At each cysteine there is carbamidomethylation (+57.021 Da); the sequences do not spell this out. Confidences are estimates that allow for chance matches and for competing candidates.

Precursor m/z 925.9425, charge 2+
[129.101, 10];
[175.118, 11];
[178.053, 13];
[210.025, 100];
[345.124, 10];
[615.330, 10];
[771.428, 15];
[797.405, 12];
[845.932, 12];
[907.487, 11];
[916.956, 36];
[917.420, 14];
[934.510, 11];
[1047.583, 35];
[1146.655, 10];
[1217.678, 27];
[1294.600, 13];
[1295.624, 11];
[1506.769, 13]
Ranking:
- CPSCEAVLYRPELEK | 99%
Modifications: only the fixed ones
Molecular formula: C79H127N21O26S2
Precursor error: +0.1 ppm
Share of listed intensity explained: 48%
Cleavages seen: 9 of 14
From protein: Acetyl-coenzyme A carboxylase carboxyl transferase subunit beta (accD, Q9HZA7)
Position in protein: 31-45
Organism: Pseudomonas aeruginosa
Order taken from the database: C4-E5, P11-K15
Ion assignments:
mz,ion
615.330,y5
771.428,y6
934.510,y7
1047.583,y8
1146.655,y9
1217.678,y10
1506.769,y12
797.405,y13++
845.932,y14++
345.124,b3
129.101,y1-H2O
917.420,precursor-NH3++

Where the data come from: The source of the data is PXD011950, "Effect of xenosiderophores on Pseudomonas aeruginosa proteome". Sample organism: Pseudomonas aeruginosa PAO1. Proteolysis was carried out with trypsin. Data acquired on Q Exactive.